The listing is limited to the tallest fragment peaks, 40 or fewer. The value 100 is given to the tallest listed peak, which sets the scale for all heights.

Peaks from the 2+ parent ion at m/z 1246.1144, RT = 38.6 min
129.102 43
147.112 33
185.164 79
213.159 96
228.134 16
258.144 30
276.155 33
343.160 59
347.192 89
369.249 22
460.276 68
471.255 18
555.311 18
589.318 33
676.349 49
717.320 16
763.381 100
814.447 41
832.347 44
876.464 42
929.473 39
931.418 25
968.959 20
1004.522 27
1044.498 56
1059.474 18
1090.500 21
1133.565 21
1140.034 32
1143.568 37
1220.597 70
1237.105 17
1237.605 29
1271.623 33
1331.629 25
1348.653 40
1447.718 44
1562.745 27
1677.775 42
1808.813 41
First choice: VIVGADKMDDVQSEQLSSEIAEK
Assignment confidence: firm
Modifications: none | Explained intensity: 92% | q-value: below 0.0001 | From protein: Ribonuclease Y (rny, A0A2G9IFU7) | Taxon: Prevotella intermedia | Precursor neutral mass: 2490.214 Da
What each peak is:
129.102	y1-H2O+
147.112	y1+
185.164	a2+
213.159	b2+
228.134	VQ internal
258.144	y2-H2O+
276.155	y2+
343.160	DVQ internal
347.192	y3+
369.249	b4+
460.276	y4+
555.311	b6+
589.318	y5+
676.349	y6+
763.381	y7+
814.447	b8+
876.464	y8+
929.473	b9+
968.959	y17++
1004.522	y9+
1044.498	b10+
1090.500	y20++
1133.565	y10+
1140.034	y21++
1143.568	b11+
1220.597	y11+
1237.105	p-H2O++
1237.605	p-NH3++
1271.623	b12+
1331.629	y12-NH3+
1348.653	y12+
1447.718	y13+
1562.745	y14+
1677.775	y15+
1808.813	y16+

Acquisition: Sample from Prevotella intermedia ATCC 25611 = DSM 20706. The digest was prepared with trypsin. Instrument used: Orbitrap Fusion Lumos.